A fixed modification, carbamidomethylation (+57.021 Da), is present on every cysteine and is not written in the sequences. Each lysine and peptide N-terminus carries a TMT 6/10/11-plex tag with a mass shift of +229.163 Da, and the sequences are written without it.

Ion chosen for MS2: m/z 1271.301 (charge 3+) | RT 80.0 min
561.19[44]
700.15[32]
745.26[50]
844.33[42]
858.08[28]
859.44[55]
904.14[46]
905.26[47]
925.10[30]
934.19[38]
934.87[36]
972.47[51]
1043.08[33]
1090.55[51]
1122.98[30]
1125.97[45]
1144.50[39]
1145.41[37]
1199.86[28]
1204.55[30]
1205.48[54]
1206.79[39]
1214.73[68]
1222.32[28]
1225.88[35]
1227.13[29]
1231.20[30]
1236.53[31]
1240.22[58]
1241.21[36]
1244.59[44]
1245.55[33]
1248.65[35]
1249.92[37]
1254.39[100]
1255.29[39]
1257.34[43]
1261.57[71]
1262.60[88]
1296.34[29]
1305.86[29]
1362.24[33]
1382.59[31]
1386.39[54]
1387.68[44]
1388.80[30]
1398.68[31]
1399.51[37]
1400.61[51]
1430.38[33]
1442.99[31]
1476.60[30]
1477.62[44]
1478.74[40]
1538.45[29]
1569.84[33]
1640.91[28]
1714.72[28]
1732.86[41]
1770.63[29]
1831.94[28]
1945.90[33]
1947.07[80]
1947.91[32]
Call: EEQEVQATLESEEVDLNAGLHGNWTLENAK
Estimated confidence: very likely
Formula: C158[13C]8H261N41[15N]2O59
Share of listed intensity explained: 22%
Cleavages seen: 11 of 29
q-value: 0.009
Source protein: ATP-dependent RNA helicase A (DHX9, Q08211)
Residues: 153-182
Measured neutral mass: 3810.881 Da
Marked peaks: 561.19: y3, 1090.55: y7, 1204.55: y8, 1261.57: y9, 1398.68: y10, 934.19: y15++, 745.26: b4, 844.33: b5, 972.47: b6, 1144.50: b8, 1945.90: b15, 1122.98: b18++, 1714.72: b13-NH3, 1296.34: b22-NH3++

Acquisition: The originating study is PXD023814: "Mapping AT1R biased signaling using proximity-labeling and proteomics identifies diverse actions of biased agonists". The sample comes from Homo sapiens. The study maps proteins near the angiotensin II type 1 receptor (AT1R) after stimulation with six ligands of different bias (full agonist, partial agonist, G protein-biased and beta-arrestin-biased agonists) at 90 s, 10 min and 60 min, using APEX peroxidase proximity labeling in receptor-overexpressing cells. Biotinylated proteins were enriched and quantified by multiplexed TMT proteomics, with four independent experiments per time point. Sample details: material: cells (streptavidin-enriched proximity-labeled proteins); genotype: doxycycline-inducible AT1R-APEX overexpression; extract: biotin-streptavidin enrichment; method: TMT multiplexed labeling, Orbitrap. The sample was digested using trypsin. Fragmentation type: CID. Fragment tolerance: 0.5 m/z.